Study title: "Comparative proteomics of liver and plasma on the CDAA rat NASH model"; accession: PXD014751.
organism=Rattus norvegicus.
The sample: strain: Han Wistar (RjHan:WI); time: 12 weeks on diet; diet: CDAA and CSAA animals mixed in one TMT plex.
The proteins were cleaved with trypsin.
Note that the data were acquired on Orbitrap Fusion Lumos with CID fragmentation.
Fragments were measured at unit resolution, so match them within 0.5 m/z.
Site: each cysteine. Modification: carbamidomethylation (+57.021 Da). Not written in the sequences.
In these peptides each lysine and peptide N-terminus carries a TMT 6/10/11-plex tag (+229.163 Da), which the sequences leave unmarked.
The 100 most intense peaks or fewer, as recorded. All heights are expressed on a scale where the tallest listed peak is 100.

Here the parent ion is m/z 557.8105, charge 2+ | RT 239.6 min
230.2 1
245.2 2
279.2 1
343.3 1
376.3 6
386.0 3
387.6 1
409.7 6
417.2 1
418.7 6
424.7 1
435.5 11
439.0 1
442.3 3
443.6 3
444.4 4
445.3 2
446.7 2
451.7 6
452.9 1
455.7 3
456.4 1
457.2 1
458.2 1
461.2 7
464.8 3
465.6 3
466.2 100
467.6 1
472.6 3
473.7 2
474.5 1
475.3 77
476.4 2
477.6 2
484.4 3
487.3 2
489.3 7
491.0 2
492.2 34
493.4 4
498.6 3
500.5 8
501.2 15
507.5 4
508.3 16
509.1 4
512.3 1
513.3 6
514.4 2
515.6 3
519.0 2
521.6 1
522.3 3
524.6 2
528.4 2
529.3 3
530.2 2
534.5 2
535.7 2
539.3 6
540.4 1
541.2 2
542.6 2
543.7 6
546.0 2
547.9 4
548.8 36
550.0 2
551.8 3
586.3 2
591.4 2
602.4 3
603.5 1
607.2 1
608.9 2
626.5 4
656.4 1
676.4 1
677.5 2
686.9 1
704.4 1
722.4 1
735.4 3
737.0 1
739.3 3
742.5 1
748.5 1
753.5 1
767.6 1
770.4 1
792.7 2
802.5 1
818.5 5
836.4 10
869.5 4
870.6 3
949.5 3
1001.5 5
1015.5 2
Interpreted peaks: b4+ (735.4); b5+ +T (836.4); b6+ +I (949.5); b5-H2O+ (818.5); b2+ or y4+ (508.3); precursor-H2O++ (548.8)
ID: FMVQTIF
Posterior probability: 0.45
Could also be: -
Measured neutral mass: 1113.606 Da